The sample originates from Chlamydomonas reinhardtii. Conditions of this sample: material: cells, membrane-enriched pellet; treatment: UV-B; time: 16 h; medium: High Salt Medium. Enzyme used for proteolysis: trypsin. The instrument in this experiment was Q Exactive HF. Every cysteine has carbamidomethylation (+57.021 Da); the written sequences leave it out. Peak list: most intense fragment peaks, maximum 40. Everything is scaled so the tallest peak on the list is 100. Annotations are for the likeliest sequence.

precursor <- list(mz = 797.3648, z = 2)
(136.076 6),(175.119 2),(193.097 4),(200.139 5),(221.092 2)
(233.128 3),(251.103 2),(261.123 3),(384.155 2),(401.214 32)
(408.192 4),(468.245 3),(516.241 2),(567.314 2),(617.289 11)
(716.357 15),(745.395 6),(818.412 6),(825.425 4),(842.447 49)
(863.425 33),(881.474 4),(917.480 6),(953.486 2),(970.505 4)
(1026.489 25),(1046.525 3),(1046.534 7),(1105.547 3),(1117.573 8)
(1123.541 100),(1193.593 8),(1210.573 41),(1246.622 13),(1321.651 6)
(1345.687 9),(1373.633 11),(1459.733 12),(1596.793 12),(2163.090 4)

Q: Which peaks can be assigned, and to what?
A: y1 +R 175.119; y3 +PE 401.214; y4 +D 516.241; y5 +T 617.289; y6 +V 716.357; y7 +F 863.425; y8 +Y 1026.489; y9 +P 1123.541; y10 +S 1210.573; y11 +Y 1373.633; b2 +GY 221.092; b3 +Y 384.155; a2 193.097; int(PY-CO) 233.128; int(YS) 251.103; int(PY) 261.123; int(PYF) 408.192; immonium Y 136.076

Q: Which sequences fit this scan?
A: GYYSPYFVTDPER (99%)